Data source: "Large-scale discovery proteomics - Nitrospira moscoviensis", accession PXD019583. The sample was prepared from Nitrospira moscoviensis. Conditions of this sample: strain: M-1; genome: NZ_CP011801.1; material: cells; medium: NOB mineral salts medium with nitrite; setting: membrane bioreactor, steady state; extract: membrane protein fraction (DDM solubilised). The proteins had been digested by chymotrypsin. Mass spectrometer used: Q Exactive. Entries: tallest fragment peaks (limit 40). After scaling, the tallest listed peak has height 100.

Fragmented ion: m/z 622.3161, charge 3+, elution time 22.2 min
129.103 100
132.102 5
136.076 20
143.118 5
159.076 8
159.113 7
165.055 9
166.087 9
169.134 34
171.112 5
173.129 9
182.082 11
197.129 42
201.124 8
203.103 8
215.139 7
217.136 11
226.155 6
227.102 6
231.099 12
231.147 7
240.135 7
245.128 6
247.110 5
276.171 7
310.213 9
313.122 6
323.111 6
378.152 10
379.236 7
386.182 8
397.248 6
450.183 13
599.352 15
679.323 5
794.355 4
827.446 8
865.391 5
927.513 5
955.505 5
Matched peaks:
166.087 → y(1)+
313.122 → y(2)+
450.183 → y(3)+
679.323 → y(5)+
794.355 → y(6)+
865.391 → y(7)+
276.171 → b(2)+
386.182 → y(3)-CH4SO+
Peptide matches:
* KFPVISVNDADTKHM(+15.99)F (0.90)
PTMs: oxidation on M15 | Elemental formula: C84H129N21O25S | Precursor mass error: +4.0 ppm | Intensity explained: 12% | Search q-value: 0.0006 | Protein match: Adenosylhomocysteinase (ahcY, A0A0K2G8F8) | Species: Nitrospira moscoviensis | Precursor neutral mass: 1863.926 Da